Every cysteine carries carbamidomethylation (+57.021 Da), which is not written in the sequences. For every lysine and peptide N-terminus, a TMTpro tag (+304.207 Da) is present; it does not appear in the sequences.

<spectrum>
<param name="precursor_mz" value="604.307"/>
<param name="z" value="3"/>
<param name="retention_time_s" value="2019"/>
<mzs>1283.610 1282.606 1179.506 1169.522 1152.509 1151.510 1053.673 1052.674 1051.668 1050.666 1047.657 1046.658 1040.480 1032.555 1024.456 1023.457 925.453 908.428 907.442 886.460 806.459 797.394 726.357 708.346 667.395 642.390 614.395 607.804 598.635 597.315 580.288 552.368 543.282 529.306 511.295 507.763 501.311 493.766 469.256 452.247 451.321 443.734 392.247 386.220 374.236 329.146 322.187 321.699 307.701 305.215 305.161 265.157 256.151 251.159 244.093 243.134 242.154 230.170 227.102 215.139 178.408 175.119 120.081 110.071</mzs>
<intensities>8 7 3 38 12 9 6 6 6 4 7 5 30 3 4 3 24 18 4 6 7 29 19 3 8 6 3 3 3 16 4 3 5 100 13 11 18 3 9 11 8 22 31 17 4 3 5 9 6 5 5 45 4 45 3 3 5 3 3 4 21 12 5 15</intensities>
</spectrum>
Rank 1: SHIEDQAEQFFR (near certain)
Elemental formula: C74[13C]7H120N20[15N]2O25
Theoretical neutral mass: 1809.8971 Da
Matched intensity: 78%
Bond coverage: 11 of 11
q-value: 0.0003
Protein match: GPI-anchor transamidase (PIGK, Q92643)
Residues: 28-39
Protein's organism: Homo sapiens
Residues the ladder does not order: none
Peak identities:
175.119,y1
322.187,y2
469.256,y3
597.315,y4
726.357,y5
797.394,y6
925.453,y7
1040.480,y8
1169.522,y9
1282.606,y10
392.247,b1
529.306,b2
265.157,b2^2
642.390,b3
321.699,b3^2
386.220,b4^2
886.460,b5
443.734,b5^2
507.763,b6^2
543.282,b7^2
607.804,b8^2
305.161,y2-NH3
580.288,y4-NH3
708.346,y5-H2O
907.442,y7-H2O
908.428,y7-NH3
1023.457,y8-NH3
1151.510,y9-H2O
511.295,b2-H2O
256.151,b2-H2O^2
501.311,a2
614.395,a3
598.635,parent-NH3^3
215.139,int IE-CO
243.134,int IE
244.093,int DQ
329.146,int QAE
110.071,Imm-H
120.081,Imm-F
305.215,whole tag
1024.456,y8-NH3+i
1152.509,y9-H2O+i
1283.610,y10+i

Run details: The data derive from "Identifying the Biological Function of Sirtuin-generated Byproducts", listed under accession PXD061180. Material from Homo sapiens was analysed. Conditions of this sample: strain: HCT116; material: cell lysate; extract: soluble fraction after 48-58 °C heat gradient; multiplexed treatments: water control, O-acetyl-ADP-ribose, ADP-ribose, nicotinamide, NAD, AMP (1 mM each). Proteolysis was carried out with trypsin. Fragment spectra were generated by HCD and measured on Orbitrap Fusion Lumos.